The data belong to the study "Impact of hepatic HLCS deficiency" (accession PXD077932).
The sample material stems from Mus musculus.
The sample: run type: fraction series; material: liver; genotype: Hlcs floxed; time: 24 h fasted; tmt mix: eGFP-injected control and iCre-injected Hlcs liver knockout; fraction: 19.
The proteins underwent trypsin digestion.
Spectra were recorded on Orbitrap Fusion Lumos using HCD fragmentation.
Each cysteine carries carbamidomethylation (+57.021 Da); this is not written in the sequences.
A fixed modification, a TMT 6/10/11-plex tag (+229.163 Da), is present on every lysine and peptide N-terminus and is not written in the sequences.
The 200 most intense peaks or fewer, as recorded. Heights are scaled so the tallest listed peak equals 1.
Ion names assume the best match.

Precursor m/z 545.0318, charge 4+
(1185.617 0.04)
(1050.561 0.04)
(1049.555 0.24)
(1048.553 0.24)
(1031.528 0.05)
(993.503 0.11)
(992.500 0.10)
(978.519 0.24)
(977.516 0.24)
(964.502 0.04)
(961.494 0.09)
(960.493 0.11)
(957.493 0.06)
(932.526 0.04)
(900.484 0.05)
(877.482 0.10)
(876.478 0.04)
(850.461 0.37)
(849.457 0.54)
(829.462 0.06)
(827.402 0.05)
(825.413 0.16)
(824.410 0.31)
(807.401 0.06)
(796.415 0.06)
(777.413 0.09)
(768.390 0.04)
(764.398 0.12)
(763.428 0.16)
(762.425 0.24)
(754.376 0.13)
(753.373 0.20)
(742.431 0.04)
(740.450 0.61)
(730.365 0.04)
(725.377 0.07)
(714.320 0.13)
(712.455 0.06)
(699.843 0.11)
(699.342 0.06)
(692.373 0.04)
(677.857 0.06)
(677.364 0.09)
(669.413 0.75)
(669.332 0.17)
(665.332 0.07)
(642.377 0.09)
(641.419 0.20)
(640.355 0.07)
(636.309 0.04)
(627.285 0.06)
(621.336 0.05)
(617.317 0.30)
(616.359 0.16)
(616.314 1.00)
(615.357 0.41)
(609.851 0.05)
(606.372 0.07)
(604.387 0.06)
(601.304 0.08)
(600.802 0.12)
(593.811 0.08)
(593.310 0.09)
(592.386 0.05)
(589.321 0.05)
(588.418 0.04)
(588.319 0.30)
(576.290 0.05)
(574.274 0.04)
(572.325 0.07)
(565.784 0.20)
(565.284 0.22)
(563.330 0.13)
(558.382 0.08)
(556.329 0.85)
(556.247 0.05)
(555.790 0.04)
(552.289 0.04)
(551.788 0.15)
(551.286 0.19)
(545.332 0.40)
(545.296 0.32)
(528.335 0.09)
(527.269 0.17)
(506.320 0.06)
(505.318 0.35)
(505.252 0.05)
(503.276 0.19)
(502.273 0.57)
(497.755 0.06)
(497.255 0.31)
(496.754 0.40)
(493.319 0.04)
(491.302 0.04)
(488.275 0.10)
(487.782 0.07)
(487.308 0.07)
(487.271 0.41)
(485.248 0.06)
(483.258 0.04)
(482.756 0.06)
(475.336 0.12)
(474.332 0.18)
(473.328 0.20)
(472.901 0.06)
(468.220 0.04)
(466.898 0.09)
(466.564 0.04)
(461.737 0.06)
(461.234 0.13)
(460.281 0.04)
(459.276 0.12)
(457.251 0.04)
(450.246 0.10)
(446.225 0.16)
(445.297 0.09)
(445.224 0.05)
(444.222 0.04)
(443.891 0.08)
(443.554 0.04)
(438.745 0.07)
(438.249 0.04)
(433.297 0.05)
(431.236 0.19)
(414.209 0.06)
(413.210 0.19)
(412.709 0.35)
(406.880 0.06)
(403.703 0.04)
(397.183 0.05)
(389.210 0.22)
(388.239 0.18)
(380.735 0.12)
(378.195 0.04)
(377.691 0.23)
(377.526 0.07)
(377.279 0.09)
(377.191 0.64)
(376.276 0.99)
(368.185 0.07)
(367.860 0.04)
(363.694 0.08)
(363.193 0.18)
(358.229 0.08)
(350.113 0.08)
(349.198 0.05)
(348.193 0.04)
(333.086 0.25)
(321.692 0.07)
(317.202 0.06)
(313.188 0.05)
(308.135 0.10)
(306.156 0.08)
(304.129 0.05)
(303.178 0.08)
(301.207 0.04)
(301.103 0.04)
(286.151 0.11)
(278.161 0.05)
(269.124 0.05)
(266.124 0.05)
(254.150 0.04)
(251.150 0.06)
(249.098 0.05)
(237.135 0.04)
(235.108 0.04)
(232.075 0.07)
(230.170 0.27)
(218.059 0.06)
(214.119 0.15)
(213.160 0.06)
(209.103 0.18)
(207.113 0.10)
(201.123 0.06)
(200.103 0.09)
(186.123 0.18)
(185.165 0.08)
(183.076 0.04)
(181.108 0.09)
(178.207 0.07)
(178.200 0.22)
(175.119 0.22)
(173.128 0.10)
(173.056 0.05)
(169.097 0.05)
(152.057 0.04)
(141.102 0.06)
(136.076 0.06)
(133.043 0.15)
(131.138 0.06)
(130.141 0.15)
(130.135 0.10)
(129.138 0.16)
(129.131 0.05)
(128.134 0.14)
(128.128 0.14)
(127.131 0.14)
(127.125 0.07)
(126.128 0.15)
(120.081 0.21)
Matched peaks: 120.081 imm(F), 126.128 tag reporter, 127.125 tag reporter, 127.131 tag reporter, 128.128 tag reporter, 128.134 tag reporter, 129.131 tag reporter, 129.138 tag reporter, 130.135 tag reporter, 130.141 tag reporter, 131.138 tag reporter, 141.102 internal AP-CO, 169.097 internal AP, 175.119 y1+, 181.108 internal HA-CO, 200.103 internal AQ, 207.113 internal SF-CO, 209.103 internal HA, 230.170 cleaved tag, 235.108 internal SF, 286.151 y2-NH3+, 301.207 b1+, 303.178 y2+, 306.156 internal HAP, 313.188 internal LAQ, 348.193 internal SFL, 358.229 b2+, 368.185 b5-H2O++, 377.191 b5++, 377.691 b5++ isotope, 378.195 b5++ 2nd isotope, 403.703 b6-H2O++, 412.709 b6++, 413.210 b6++ isotope, 431.236 y3+, 443.554 b11+++, 459.276 a3+, 460.281 a3+ isotope, 461.234 b7++, 461.737 b7++ isotope, 485.248 y4-NH3+, 487.271 b3+, 488.275 b3+ isotope, 496.754 b8++, 497.255 b8++ isotope, 497.755 b8++ 2nd isotope, 502.273 y4+, 503.276 y4+ isotope, 505.252 internal PAHAQ, 565.284 b9++, 565.784 b9++ isotope, 588.319 a4+, 589.321 a4+ isotope, 593.310 y10++, 593.811 y10++ isotope, 600.802 b10++, 601.304 b10++ isotope, 615.357 y5+, 616.314 b4+, 616.359 y5+ isotope, 617.317 b4+ isotope, 699.342 b12-H2O++, 725.377 a5+, 753.373 b5+, 754.376 b5+ isotope, 762.425 y6+, 763.428 y6+ isotope, 796.415 a6+, 824.410 b6+, 825.413 b6+ isotope, 849.457 y7+, 850.461 y7+ isotope, 960.493 y8-NH3+, 961.494 y8-NH3+ isotope, 964.502 a8+, 977.516 y8+, 978.519 y8+ isotope, 992.500 b8+, 993.503 b8+ isotope, 1031.528 y9-NH3+, 1048.553 y9+, 1049.555 y9+ isotope, 1050.561 y9+ 2nd isotope, 1185.617 y10+
Peptide call: AGEEHAPAHAQSFLAQQR
Reliability: 0.99
Alternative assignments: -
Mods: only the fixed ones | Elemental formula: C91[13C]4H146N29[15N]O29 | Calculated mass: 2176.0977 Da | Matched intensity: 52% | Cleavages seen: 17 of 17 | Protein match: Protein Hook homolog 2 (Hook2, Q7TMK6) | Position in protein: 676-693 | Species: Mus musculus | Observed mass: 2176.098 Da | Order not shown by the fragments: none